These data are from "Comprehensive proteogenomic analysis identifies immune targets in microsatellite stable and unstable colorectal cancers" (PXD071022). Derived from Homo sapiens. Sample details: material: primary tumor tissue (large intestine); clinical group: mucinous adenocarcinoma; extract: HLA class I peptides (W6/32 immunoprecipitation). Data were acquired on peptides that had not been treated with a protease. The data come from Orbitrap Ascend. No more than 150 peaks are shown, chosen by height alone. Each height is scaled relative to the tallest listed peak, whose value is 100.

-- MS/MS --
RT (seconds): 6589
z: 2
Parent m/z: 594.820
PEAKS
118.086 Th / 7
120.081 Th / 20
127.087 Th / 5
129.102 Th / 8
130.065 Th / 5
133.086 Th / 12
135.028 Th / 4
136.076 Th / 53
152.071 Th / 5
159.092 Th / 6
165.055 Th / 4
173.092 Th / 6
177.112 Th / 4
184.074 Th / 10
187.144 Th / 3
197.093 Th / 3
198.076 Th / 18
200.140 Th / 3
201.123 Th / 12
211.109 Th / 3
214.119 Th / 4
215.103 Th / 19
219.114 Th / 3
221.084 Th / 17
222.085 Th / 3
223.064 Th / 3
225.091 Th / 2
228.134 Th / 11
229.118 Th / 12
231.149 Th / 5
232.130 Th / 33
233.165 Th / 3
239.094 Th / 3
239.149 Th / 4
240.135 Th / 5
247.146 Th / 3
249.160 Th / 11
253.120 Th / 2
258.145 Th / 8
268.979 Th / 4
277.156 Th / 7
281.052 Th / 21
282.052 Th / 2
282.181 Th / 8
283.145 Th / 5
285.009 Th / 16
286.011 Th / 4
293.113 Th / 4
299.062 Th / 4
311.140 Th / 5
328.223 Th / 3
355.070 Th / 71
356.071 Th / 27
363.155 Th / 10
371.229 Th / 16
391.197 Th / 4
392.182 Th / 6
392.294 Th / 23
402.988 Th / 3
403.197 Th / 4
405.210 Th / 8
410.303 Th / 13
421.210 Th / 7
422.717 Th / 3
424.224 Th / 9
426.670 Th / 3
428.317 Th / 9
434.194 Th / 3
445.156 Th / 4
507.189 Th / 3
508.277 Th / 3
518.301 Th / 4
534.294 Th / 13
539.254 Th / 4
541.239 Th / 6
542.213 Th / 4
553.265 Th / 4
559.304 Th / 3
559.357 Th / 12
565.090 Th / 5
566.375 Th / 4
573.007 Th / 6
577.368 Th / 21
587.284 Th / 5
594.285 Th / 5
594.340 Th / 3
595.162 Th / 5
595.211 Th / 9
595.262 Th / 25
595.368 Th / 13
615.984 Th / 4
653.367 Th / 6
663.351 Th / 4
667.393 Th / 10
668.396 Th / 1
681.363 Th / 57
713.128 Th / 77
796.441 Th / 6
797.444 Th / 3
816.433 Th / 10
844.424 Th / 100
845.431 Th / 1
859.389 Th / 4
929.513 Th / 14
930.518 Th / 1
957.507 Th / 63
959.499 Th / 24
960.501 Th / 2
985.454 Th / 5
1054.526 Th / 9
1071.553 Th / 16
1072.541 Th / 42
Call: KEYLFYLNV
P(correct): 0.99
Modified residues: none
Monoisotopic mass: 1187.6227 Da
Matched intensity: 38%
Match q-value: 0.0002
Source protein: Cation-independent mannose-6-phosphate receptor (IGF2R, P11717)
Measured neutral mass: 1187.625 Da
Residues the ladder does not order: K1-E2
Peaks accounted for:
y(1)	118.086
Imm-F	120.081
Imm-Y	136.076
y(2)-H2O	214.119
y(2)-NH3	215.103
y(2)	232.130
b(2)-H2O	240.135
b(2)	258.145
internal YLN	391.197
b(3)-H2O	403.197
b(3)	421.210
b(6)^2	422.717
internal YLF	424.224
y(4)	508.277
b(4)	534.294
internal EYLF	553.265
internal YLFY	587.284
a(5)	653.367
b(5)-H2O	663.351
b(5)	681.363
a(6)	816.433
b(6)	844.424
b(6) M+1	845.431
a(7)	929.513
a(7) M+1	930.518
b(7)	957.507
b(8)-NH3	1054.526
b(8)	1071.553